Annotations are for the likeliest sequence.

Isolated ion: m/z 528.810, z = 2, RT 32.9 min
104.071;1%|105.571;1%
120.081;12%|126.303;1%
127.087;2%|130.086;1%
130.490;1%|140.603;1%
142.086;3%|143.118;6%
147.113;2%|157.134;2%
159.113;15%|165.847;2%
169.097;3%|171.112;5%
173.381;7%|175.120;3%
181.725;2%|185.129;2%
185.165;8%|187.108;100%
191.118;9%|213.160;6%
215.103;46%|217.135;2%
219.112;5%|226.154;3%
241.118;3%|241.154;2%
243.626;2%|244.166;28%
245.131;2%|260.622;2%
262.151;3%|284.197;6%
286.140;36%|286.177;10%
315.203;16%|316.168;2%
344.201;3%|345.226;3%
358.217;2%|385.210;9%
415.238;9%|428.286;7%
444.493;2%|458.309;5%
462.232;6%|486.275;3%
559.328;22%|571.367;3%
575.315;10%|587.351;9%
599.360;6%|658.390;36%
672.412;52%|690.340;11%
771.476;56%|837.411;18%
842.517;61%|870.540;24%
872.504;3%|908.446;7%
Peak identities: y1 at 147.113 | y2 at 244.166 | y3 at 315.203 | y4 at 428.286 | y5 at 559.328 | y6 at 672.412 | y7 at 771.476 | y8 at 842.517 | b2 at 215.103 | b3 at 286.140 | b4 at 385.210 | y1-17 at 130.086 | y2-18 at 226.154 | a2 at 187.108 | internal VA-28 at 143.118 | internal IA-28 at 157.134 | internal AP at 169.097 | internal VA at 171.112 | internal IA at 185.129 | internal VI-28 at 185.165 | internal VI at 213.160 | internal IM at 245.131 | internal AVI at 284.197 | internal MIA at 316.168 | internal VIM at 344.201 | internal IMI at 358.217 | internal AVIM at 415.238
Ranked matches:
1) DVAVIMIAPK (0.99)
PTMs: none
Formula: C48H85N11O13S
Calculated mass: 1055.6049 Da
Matched intensity: 68%
From protein: Ketol-acid reductoisomerase (NADP(+)) (ilvC, A0A0D8FW30)
Position in protein: 122-131
Observed mass: 1055.605 Da
Cleavage: one end was not made by the enzyme

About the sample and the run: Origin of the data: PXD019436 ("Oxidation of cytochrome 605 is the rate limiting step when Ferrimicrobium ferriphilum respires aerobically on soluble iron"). Species sampled: Ferrimicrobium acidiphilum DSM 19497. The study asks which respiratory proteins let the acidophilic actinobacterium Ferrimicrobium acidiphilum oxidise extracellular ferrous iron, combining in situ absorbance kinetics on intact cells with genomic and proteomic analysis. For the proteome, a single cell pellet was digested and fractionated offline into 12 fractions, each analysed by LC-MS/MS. Digestion of the proteins employed trypsin. Instrument: Orbitrap Fusion (fragmentation by HCD).